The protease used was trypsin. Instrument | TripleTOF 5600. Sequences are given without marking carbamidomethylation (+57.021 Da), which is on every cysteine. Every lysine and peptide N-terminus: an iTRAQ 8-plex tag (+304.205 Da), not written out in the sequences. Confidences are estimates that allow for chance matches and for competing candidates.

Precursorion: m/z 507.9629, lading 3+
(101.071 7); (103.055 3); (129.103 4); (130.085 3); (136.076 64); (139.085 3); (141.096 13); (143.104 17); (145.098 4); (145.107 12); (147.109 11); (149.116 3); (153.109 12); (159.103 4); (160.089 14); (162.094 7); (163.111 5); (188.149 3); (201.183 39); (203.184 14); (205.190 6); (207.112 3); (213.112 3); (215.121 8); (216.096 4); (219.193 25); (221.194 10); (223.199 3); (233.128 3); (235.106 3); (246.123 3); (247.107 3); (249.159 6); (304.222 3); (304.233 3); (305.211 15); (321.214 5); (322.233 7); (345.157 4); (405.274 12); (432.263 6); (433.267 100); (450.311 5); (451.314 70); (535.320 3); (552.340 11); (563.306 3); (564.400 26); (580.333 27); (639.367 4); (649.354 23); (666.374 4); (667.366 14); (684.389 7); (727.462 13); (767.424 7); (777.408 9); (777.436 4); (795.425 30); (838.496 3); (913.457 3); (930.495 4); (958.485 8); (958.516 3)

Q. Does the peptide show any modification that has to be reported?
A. None to report.

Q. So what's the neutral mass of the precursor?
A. First m/z − 1.00728, then × 3: 1520.867 Da.

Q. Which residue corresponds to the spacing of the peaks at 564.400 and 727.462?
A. The gap equals 163.062 and corresponds to tyrosine (Y), which has a residue mass of 163.063.

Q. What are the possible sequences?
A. QFSQYIK - very high, 99%

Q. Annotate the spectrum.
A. imm(Q) = 101.07, imm(Y) = 136.08, internal FS-CO = 207.11, internal SQ = 216.10, internal FS = 235.11, intact tag = 305.21, a1 = 405.27, b1 = 433.27, y1 = 451.31, a2 = 552.34, b2-NH3 = 563.31, y2 = 564.40, b2 = 580.33, a3 = 639.37, b3-H2O = 649.35, b3 = 667.37, y3 = 727.46, a4 = 767.42, b4-H2O = 777.41, b4 = 795.43, y4-NH3 = 838.50, a5 = 930.50, b5 = 958.49

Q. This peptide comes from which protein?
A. Large ribosomal subunit protein uL18 (Rpl5, P47962), residues 222 to 228.